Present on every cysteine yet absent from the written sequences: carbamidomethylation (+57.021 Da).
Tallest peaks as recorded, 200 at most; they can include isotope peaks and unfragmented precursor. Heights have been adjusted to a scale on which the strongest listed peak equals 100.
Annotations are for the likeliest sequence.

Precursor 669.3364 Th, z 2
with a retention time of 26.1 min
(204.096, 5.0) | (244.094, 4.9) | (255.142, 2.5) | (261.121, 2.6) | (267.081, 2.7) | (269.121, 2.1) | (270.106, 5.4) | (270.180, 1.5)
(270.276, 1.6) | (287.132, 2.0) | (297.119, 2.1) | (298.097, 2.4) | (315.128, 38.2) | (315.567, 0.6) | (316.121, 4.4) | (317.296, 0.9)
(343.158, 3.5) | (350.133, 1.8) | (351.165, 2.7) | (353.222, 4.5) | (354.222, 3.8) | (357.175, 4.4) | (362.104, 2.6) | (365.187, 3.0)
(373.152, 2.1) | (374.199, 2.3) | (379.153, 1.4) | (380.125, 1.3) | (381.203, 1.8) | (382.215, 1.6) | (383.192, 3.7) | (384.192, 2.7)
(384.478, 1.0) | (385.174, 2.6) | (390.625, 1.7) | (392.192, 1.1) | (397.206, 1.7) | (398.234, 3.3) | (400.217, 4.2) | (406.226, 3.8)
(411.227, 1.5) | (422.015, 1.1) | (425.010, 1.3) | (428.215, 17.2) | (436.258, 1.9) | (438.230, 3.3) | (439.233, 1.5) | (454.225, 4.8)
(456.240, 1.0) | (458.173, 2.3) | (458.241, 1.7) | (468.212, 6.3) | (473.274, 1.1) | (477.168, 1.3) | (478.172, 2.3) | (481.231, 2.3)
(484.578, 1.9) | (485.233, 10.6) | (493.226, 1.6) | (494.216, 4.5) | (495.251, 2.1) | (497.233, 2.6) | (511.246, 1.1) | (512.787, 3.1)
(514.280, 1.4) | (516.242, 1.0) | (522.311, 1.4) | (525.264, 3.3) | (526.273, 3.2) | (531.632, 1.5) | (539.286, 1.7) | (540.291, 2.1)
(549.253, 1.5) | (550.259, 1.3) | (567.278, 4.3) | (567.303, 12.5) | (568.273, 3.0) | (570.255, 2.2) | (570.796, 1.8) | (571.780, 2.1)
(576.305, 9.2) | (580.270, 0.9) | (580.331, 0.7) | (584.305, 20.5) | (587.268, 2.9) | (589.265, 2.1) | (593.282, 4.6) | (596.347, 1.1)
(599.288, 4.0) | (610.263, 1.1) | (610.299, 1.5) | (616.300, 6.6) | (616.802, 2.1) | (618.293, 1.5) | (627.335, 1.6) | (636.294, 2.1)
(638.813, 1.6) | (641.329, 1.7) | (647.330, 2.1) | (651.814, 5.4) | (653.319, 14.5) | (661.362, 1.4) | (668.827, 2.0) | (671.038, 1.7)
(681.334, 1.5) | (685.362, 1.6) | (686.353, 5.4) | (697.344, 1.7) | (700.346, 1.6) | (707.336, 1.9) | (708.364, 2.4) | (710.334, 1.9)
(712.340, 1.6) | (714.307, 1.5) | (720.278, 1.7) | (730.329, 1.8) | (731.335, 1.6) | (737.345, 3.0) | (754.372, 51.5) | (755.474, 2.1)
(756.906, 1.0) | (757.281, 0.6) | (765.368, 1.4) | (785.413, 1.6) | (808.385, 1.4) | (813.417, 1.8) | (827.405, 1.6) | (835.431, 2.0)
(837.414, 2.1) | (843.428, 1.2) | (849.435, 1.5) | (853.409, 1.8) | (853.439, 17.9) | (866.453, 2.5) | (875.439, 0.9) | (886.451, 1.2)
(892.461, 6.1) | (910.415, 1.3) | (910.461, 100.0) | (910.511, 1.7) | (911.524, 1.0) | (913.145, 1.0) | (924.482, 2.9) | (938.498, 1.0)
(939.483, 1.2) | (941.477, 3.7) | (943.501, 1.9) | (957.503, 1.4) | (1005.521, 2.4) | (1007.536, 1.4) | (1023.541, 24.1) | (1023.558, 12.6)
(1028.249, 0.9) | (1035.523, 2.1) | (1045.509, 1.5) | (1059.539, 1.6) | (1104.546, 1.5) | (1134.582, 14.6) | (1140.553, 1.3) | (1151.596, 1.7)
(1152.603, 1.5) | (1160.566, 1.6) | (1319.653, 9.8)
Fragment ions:
m/z 397.206: y3 +YSK
m/z 454.225: y4 +G
m/z 525.264: y5 +A
m/z 653.319: y6 +Q
m/z 754.372: y7 +T
m/z 853.439: y8 +V
m/z 910.461: y9 +G
m/z 1023.541: y10 +L
m/z 1151.596: y11 +Q
m/z 576.305: y11(2+)
m/z 315.128: b3 +ADQ
m/z 428.215: b4 +L
m/z 485.233: b5 +G
m/z 584.305: b6 +V
m/z 813.417: b8 +TQ
m/z 941.477: b10 +AG
m/z 636.294: y6-17
m/z 737.345: y7-17
m/z 835.431: y8-18
m/z 892.461: y9-18
m/z 1005.521: y10-18
m/z 1134.582: y11-17
m/z 567.303: y11-18(2+)
m/z 297.119: b3-18
m/z 468.212: b5-17
m/z 567.278: b6-17
m/z 287.132: a3
m/z 400.217: a4
m/z 785.413: a8
m/z 244.094: internal-DQ
m/z 270.180: internal-LGV
m/z 357.175: internal-DQL
m/z 1152.603: y11 M+1
Sequence: ADQLGVTQAGYSK, secure, 99%
Modified residues: none; Elemental formula: C57H92N16O21; Theoretical neutral mass: 1336.6623 Da; Explained intensity: 58%; Cleavage: one end was not made by the enzyme; Stretches of unproven order: A1-D2, Y11-K13

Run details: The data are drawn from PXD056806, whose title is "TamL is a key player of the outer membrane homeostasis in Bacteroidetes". The specimen is from Flavobacterium johnsoniae. Experimental condition: medium: CYE medium. Digestion: trypsin. Run on timsTOF Pro.